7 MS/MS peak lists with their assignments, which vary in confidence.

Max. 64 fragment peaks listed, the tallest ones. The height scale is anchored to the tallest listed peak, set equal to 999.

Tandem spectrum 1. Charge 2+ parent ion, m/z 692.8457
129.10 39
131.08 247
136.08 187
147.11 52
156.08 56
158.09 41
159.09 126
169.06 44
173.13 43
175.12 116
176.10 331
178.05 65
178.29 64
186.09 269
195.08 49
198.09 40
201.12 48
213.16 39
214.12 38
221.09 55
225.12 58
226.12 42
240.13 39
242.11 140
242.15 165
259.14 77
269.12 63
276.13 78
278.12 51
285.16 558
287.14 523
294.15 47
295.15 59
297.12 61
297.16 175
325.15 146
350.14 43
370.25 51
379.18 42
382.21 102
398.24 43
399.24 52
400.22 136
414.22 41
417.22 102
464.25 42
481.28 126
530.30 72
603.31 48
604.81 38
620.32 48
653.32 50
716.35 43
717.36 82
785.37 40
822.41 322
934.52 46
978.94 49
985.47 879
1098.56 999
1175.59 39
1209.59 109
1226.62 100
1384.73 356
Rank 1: [Carbamidomethyl]-TQLYEYLQNR (prob. 75%)
Labelled peaks:
129.10 39 n/a
131.08 247 a1
136.08 187 immonium Y
147.11 52 n/a
156.08 56 n/a
158.09 41 y1-NH3
159.09 126 n/a
169.06 44 n/a
173.13 43 n/a
175.12 116 y1
176.10 331 n/a
178.05 65 n/a
178.29 64 n/a
186.09 269 n/a
195.08 49 n/a
198.09 40 n/a
201.12 48 n/a
213.16 39 n/a
214.12 38 n/a
221.09 55 n/a
225.12 58 n/a
226.12 42 n/a
240.13 39 n/a
242.11 140 n/a
242.15 165 internal QL
259.14 77 a2
269.12 63 b2-H2O
276.13 78 n/a
278.12 51 n/a
285.16 558 n/a
287.14 523 b2
294.15 47 n/a
295.15 59 n/a
297.12 61 n/a
297.16 175 n/a
325.15 146 n/a
350.14 43 n/a
370.25 51 n/a
379.18 42 n/a
382.21 102 b3-H2O
398.24 43 n/a
399.24 52 n/a
400.22 136 b3
414.22 41 n/a
417.22 102 y3
464.25 42 n/a
481.28 126 n/a
530.30 72 y4
603.31 48 n/a
604.81 38 y9-H2O(2+)
620.32 48 n/a
653.32 50 n/a
716.35 43 n/a
717.36 82 n/a
785.37 40 n/a
822.41 322 y6
934.52 46 n/a
978.94 49 n/a
985.47 879 y7
1098.56 999 y8
1175.59 39 n/a
1209.59 109 y9-NH3
1226.62 100 y9
1384.73 356 n/a

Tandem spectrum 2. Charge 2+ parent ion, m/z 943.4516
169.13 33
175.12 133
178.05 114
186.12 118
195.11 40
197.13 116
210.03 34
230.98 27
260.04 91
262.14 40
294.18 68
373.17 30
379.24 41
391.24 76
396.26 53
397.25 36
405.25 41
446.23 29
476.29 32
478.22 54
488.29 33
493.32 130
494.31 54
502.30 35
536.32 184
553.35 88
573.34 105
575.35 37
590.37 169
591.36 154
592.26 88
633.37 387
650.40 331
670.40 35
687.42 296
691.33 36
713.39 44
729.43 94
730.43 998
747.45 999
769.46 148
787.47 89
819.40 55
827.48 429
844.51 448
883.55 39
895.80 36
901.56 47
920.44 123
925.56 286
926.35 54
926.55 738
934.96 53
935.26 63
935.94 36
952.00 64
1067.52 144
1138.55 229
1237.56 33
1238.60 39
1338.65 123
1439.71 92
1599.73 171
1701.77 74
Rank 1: [Carbamidomethyl]-KTC[Carbamidomethyl]TTVAFTQVNSEDK (prob. 40%)
Labelled peaks:
169.13 33 n/a
175.12 133 n/a
178.05 114 n/a
186.12 118 b1
195.11 40 n/a
197.13 116 n/a
210.03 34 n/a
230.98 27 n/a
260.04 91 n/a
262.14 40 y2
294.18 68 n/a
373.17 30 y3-H2O
379.24 41 n/a
391.24 76 n/a
396.26 53 n/a
397.25 36 n/a
405.25 41 n/a
446.23 29 n/a
476.29 32 n/a
478.22 54 y4
488.29 33 n/a
493.32 130 n/a
494.31 54 n/a
502.30 35 n/a
536.32 184 n/a
553.35 88 n/a
573.34 105 n/a
575.35 37 n/a
590.37 169 n/a
591.36 154 n/a
592.26 88 y5
633.37 387 n/a
650.40 331 n/a
670.40 35 n/a
687.42 296 n/a
691.33 36 y6
713.39 44 n/a
729.43 94 n/a
730.43 998 n/a
747.45 999 n/a
769.46 148 n/a
787.47 89 n/a
819.40 55 b7
827.48 429 n/a
844.51 448 n/a
883.55 39 n/a
895.80 36 n/a
901.56 47 n/a
920.44 123 y8
925.56 286 n/a
926.35 54 n/a
926.55 738 n/a
934.96 53 n/a
935.26 63 n/a
935.94 36 n/a
952.00 64 n/a
1067.52 144 b9
1138.55 229 y10
1237.56 33 n/a
1238.60 39 n/a
1338.65 123 y12
1439.71 92 y13
1599.73 171 y14
1701.77 74 n/a

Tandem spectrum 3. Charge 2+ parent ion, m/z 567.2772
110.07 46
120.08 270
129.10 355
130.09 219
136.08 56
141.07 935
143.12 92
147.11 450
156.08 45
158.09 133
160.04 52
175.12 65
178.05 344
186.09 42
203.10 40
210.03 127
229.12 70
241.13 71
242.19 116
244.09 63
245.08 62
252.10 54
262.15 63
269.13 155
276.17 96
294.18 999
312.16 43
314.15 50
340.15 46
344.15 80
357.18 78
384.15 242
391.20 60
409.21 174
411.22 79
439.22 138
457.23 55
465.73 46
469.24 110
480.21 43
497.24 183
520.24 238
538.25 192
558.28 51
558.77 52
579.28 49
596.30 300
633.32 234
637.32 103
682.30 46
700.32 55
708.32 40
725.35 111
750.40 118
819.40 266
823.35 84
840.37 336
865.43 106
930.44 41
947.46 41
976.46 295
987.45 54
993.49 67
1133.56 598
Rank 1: ANQWLEESR as its M+1 isotope (prob. 90%)
Labelled peaks:
110.07 46 n/a
120.08 270 n/a
129.10 355 n/a
130.09 219 n/a
136.08 56 n/a
141.07 935 n/a
143.12 92 n/a
147.11 450 n/a
156.08 45 n/a
158.09 133 a2
160.04 52 n/a
175.12 65 y1
178.05 344 n/a
186.09 42 b2
203.10 40 n/a
210.03 127 n/a
229.12 70 n/a
241.13 71 n/a
242.19 116 n/a
244.09 63 n/a
245.08 62 n/a
252.10 54 n/a
262.15 63 y2
269.13 155 n/a
276.17 96 n/a
294.18 999 n/a
312.16 43 n/a
314.15 50 b3
340.15 46 n/a
344.15 80 n/a
357.18 78 n/a
384.15 242 n/a
391.20 60 y3
409.21 174 n/a
411.22 79 n/a
439.22 138 n/a
457.23 55 n/a
465.73 46 n/a
469.24 110 n/a
480.21 43 n/a
497.24 183 n/a
520.24 238 y4
538.25 192 n/a
558.28 51 n/a
558.77 52 n/a
579.28 49 n/a
596.30 300 n/a
633.32 234 y5
637.32 103 n/a
682.30 46 n/a
700.32 55 n/a
708.32 40 n/a
725.35 111 n/a
750.40 118 n/a
819.40 266 y6
823.35 84 n/a
840.37 336 n/a
865.43 106 n/a
930.44 41 y7-NH3
947.46 41 y7
976.46 295 n/a
987.45 54 n/a
993.49 67 n/a
1133.56 598 n/a

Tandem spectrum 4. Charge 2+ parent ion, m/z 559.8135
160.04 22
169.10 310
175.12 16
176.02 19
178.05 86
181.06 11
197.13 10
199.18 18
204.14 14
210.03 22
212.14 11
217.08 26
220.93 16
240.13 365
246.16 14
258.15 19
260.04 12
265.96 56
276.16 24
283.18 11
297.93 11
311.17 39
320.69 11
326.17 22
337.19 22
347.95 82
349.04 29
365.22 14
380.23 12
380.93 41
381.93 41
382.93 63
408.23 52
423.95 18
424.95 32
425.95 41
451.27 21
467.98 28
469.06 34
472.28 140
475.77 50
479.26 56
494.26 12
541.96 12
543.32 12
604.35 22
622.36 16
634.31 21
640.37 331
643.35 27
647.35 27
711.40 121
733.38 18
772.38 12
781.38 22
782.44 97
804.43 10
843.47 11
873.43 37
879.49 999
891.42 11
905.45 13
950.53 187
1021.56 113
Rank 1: PAAPAAPAPVEK (prob. 99%)
Labelled peaks:
160.04 22 n/a
169.10 310 b2
175.12 16 n/a
176.02 19 n/a
178.05 86 n/a
181.06 11 n/a
197.13 10 internal PV
199.18 18 n/a
204.14 14 n/a
210.03 22 n/a
212.14 11 a3
217.08 26 n/a
220.93 16 n/a
240.13 365 b3
246.16 14 n/a
258.15 19 y2-H2O
260.04 12 n/a
265.96 56 n/a
276.16 24 y2
283.18 11 n/a
297.93 11 n/a
311.17 39 internal AAPA
320.69 11 y6(2+)
326.17 22 internal PVE
337.19 22 b4
347.95 82 n/a
349.04 29 n/a
365.22 14 internal PAPV
380.23 12 a5
380.93 41 n/a
381.93 41 n/a
382.93 63 n/a
408.23 52 b5
423.95 18 n/a
424.95 32 n/a
425.95 41 n/a
451.27 21 a6
467.98 28 n/a
469.06 34 n/a
472.28 140 y4
475.77 50 y10(2+)
479.26 56 b6
494.26 12 internal PAPVE
541.96 12 n/a
543.32 12 n/a
604.35 22 n/a
622.36 16 y6-H2O
634.31 21 n/a
640.37 331 y6
643.35 27 n/a
647.35 27 b8
711.40 121 y7
733.38 18 n/a
772.38 12 n/a
781.38 22 n/a
782.44 97 y8
804.43 10 n/a
843.47 11 b10
873.43 37 n/a
879.49 999 y9
891.42 11 n/a
905.45 13 n/a
950.53 187 y10
1021.56 113 y11

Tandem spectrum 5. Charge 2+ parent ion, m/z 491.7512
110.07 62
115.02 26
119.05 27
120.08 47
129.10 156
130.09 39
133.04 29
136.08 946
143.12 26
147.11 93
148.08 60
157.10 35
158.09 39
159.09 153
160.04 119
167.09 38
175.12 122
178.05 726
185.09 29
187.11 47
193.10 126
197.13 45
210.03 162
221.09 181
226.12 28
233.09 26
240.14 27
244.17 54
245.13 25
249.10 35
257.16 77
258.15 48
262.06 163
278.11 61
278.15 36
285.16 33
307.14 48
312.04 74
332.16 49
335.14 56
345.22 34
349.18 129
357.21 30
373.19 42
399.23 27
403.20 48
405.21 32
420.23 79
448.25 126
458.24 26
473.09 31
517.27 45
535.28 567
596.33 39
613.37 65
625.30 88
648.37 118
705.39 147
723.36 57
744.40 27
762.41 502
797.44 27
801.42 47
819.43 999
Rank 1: YGGGLSVSSR (prob. 99%)
Labelled peaks:
110.07 62 n/a
115.02 26 n/a
119.05 27 n/a
120.08 47 n/a
129.10 156 n/a
130.09 39 n/a
133.04 29 n/a
136.08 946 immonium Y
143.12 26 n/a
147.11 93 n/a
148.08 60 n/a
157.10 35 n/a
158.09 39 y1-NH3
159.09 153 n/a
160.04 119 n/a
167.09 38 n/a
175.12 122 y1
178.05 726 n/a
185.09 29 n/a
187.11 47 internal SV
193.10 126 a2
197.13 45 n/a
210.03 162 n/a
221.09 181 b2
226.12 28 n/a
233.09 26 n/a
240.14 27 internal GLS-H2O
244.17 54 n/a
245.13 25 y2-NH3
249.10 35 n/a
257.16 77 n/a
258.15 48 internal GLS
262.06 163 n/a
278.11 61 b3
278.15 36 n/a
285.16 33 internal GGGL
307.14 48 a4
312.04 74 n/a
332.16 49 y3-NH3
335.14 56 b4
345.22 34 n/a
349.18 129 y3
357.21 30 n/a
373.19 42 n/a
399.23 27 n/a
403.20 48 n/a
405.21 32 n/a
420.23 79 n/a
448.25 126 y4
458.24 26 n/a
473.09 31 n/a
517.27 45 y5-H2O
535.28 567 y5
596.33 39 n/a
613.37 65 n/a
625.30 88 n/a
648.37 118 y6
705.39 147 y7
723.36 57 n/a
744.40 27 y8-H2O
762.41 502 y8
797.44 27 n/a
801.42 47 y9-H2O
819.43 999 y9

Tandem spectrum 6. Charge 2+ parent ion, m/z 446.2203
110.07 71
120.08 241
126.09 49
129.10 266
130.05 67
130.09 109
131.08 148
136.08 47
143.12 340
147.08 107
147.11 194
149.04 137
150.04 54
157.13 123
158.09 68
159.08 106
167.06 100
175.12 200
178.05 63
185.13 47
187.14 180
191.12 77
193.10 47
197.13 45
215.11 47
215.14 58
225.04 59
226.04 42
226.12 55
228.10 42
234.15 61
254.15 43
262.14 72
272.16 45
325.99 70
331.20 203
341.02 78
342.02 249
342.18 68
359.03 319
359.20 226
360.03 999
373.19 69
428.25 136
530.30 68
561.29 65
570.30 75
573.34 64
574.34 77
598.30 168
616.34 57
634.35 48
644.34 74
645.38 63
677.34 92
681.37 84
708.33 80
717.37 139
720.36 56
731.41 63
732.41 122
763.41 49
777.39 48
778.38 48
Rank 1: TDRPQFQ (prob. 35%)
Labelled peaks:
110.07 71 n/a
120.08 241 immonium F
126.09 49 n/a
129.10 266 n/a
130.05 67 y1-NH3
130.09 109 n/a
131.08 148 n/a
136.08 47 n/a
143.12 340 n/a
147.08 107 y1
147.11 194 n/a
149.04 137 n/a
150.04 54 n/a
157.13 123 n/a
158.09 68 n/a
159.08 106 n/a
167.06 100 n/a
175.12 200 n/a
178.05 63 n/a
185.13 47 n/a
187.14 180 n/a
191.12 77 n/a
193.10 47 n/a
197.13 45 n/a
215.11 47 n/a
215.14 58 n/a
225.04 59 n/a
226.04 42 n/a
226.12 55 n/a
228.10 42 n/a
234.15 61 n/a
254.15 43 n/a
262.14 72 n/a
272.16 45 n/a
325.99 70 n/a
331.20 203 n/a
341.02 78 n/a
342.02 249 n/a
342.18 68 n/a
359.03 319 n/a
359.20 226 n/a
360.03 999 n/a
373.19 69 b3
428.25 136 n/a
530.30 68 n/a
561.29 65 n/a
570.30 75 a5
573.34 64 n/a
574.34 77 n/a
598.30 168 b5
616.34 57 n/a
634.35 48 n/a
644.34 74 n/a
645.38 63 n/a
677.34 92 n/a
681.37 84 n/a
708.33 80 n/a
717.37 139 n/a
720.36 56 n/a
731.41 63 n/a
732.41 122 n/a
763.41 49 n/a
777.39 48 n/a
778.38 48 n/a

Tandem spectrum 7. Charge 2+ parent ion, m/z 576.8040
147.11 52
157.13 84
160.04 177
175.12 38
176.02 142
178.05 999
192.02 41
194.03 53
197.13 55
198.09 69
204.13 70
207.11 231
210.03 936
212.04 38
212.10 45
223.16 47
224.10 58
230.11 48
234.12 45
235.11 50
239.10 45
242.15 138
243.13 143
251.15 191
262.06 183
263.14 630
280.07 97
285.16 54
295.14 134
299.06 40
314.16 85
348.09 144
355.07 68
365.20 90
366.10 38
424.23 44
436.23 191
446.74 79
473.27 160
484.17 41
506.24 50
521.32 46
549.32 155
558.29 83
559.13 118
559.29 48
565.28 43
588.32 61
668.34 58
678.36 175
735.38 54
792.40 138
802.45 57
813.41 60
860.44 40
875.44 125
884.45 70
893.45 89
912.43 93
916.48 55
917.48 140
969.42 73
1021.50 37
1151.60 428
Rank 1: LHNAIEGGTQL (prob. 99%)
Labelled peaks:
147.11 52 n/a
157.13 84 n/a
160.04 177 n/a
175.12 38 n/a
176.02 142 n/a
178.05 999 n/a
192.02 41 n/a
194.03 53 n/a
197.13 55 n/a
198.09 69 n/a
204.13 70 n/a
207.11 231 n/a
210.03 936 n/a
212.04 38 n/a
212.10 45 n/a
223.16 47 a2
224.10 58 n/a
230.11 48 n/a
234.12 45 n/a
235.11 50 n/a
239.10 45 n/a
242.15 138 y2-H2O
243.13 143 y2-NH3
251.15 191 b2
262.06 183 n/a
263.14 630 n/a
280.07 97 n/a
285.16 54 n/a
295.14 134 n/a
299.06 40 n/a
314.16 85 n/a
348.09 144 n/a
355.07 68 n/a
365.20 90 b3
366.10 38 n/a
424.23 44 n/a
436.23 191 b4
446.74 79 n/a
473.27 160 n/a
484.17 41 n/a
506.24 50 n/a
521.32 46 a5
549.32 155 b5
558.29 83 n/a
559.13 118 n/a
559.29 48 n/a
565.28 43 n/a
588.32 61 n/a
668.34 58 n/a
678.36 175 b6
735.38 54 b7
792.40 138 b8
802.45 57 n/a
813.41 60 n/a
860.44 40 n/a
875.44 125 b9-H2O
884.45 70 y9-H2O
893.45 89 b9
912.43 93 n/a
916.48 55 n/a
917.48 140 n/a
969.42 73 n/a
1021.50 37 b10
1151.60 428 n/a

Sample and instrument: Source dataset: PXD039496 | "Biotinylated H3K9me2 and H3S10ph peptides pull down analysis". The sample material stems from Mus musculus. The digest was prepared with trypsin. Spectra were acquired on Orbitrap Fusion Lumos. The software merged each recognised isotope cluster into one peak at charge 1.